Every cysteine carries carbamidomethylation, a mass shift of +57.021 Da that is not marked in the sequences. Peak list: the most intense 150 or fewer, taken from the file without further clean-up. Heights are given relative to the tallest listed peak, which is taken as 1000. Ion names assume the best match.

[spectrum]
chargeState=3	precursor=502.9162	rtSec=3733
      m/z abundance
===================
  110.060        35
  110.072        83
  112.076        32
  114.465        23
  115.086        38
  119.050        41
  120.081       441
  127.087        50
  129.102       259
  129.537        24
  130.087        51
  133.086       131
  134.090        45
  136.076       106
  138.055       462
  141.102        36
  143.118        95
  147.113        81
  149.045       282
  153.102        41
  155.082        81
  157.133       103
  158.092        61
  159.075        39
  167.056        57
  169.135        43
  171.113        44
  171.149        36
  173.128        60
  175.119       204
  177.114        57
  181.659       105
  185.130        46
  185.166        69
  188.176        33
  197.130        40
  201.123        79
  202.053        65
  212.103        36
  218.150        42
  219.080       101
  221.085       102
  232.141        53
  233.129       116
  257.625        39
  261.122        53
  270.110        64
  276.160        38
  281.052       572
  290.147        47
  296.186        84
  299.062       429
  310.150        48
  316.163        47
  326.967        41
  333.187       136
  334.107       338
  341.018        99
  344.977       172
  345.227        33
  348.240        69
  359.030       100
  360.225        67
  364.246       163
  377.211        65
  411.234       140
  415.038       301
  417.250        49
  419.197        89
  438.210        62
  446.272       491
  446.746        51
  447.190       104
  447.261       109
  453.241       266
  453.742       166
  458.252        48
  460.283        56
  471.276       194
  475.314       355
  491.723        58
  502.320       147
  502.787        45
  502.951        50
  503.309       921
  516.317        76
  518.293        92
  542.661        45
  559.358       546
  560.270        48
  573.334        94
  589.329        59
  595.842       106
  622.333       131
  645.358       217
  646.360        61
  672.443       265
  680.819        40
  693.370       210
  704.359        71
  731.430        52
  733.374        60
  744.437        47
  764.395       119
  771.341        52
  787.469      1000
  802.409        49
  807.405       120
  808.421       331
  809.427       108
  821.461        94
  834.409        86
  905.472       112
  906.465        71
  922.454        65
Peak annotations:
147.113	y(1)
218.150	y(2)
360.225	y(4)
447.261	y(5)
518.293	y(6)
589.329	y(7)
704.359	y(8)
922.454	y(10)
257.625	b(5) 2+
680.819	b(15) 2+
129.102	y(1)-H2O
130.087	y(1)-NH3
201.123	y(2)-NH3
110.072	immonium H
120.081	immonium F
Leading candidate: FGATHAFADAASAAAK (good, 90%)
Precursor mass error: +0.3 ppm | Precursor neutral mass: 1505.727 Da | Residues whose order the peaks leave open: F1-H5, F7-A8
Apparently also in the isolation window: AM[Oxidation]DLILTGR (2+, m/z 503.27): y(1) 175.119, b(2) 219.080, y(2) 232.141, y(3) 333.187, b(3) 334.107, y(4) 446.272, b(4) 447.190, y(5) 559.358, y(6) 672.443, y(7) 787.469

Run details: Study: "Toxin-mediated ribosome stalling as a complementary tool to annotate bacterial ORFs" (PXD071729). Origin (species): Mycobacterium tuberculosis H37Rv. enzyme=trypsin. Instrument for these spectra: Orbitrap Eclipse.